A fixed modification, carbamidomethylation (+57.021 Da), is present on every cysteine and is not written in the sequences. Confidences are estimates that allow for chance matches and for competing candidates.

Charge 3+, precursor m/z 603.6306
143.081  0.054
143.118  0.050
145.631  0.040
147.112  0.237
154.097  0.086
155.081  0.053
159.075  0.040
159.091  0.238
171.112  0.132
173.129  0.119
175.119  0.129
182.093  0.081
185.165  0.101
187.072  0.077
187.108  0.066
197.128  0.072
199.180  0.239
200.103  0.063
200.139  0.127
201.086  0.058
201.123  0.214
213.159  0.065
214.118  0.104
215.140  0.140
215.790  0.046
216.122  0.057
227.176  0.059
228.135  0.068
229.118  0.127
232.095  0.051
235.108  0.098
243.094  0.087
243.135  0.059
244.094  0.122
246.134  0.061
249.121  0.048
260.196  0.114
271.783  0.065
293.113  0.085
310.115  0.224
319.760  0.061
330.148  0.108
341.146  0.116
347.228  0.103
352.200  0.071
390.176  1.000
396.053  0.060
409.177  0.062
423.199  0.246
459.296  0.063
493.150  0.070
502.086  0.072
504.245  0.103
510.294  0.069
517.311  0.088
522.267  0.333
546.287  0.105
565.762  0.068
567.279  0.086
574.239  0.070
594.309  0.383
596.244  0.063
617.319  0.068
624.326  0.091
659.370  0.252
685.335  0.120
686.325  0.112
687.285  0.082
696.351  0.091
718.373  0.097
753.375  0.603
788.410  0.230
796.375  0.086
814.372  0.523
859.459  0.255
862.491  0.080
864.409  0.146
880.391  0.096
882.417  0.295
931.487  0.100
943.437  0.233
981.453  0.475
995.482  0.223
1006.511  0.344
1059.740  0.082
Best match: GHDLVYELEGGEYSLK
Chance of being right: 0.99
Runners-up: nothing close
Theoretical neutral mass: 1807.8628 Da
Error: +3.9 ppm
Backbone bonds with an ion: 12 of 15
Source protein: Type II secretion system core protein G (B9G79_10910, A0A1Z3N999)
Protein positions: 98-113
Specificity: one end was not made by the enzyme
Fragment matches: y1 147.112 | internal EGG 244.094 | y2 260.196 | b3 310.115 | y3 347.228 | b4 423.199 | y4 510.294 | b5 522.267 | b6 685.335 | y6 696.351 | y7 753.375 | b7 814.372 | y8-H2O 864.409 | y8 882.417

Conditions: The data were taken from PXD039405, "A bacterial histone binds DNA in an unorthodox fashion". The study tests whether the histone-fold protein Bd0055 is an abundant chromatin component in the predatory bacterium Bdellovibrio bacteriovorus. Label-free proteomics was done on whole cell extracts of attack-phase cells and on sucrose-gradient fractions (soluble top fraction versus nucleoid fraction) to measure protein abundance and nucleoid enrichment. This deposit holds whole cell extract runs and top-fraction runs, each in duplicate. Experimental condition: organism: Bdellovibrio bacteriovorus; material: cells; extract: whole cell extract; method: Q Exactive, HCD, 120 min gradient. Enzymatic digestion was performed using trypsin. Precursor fragmentation: HCD.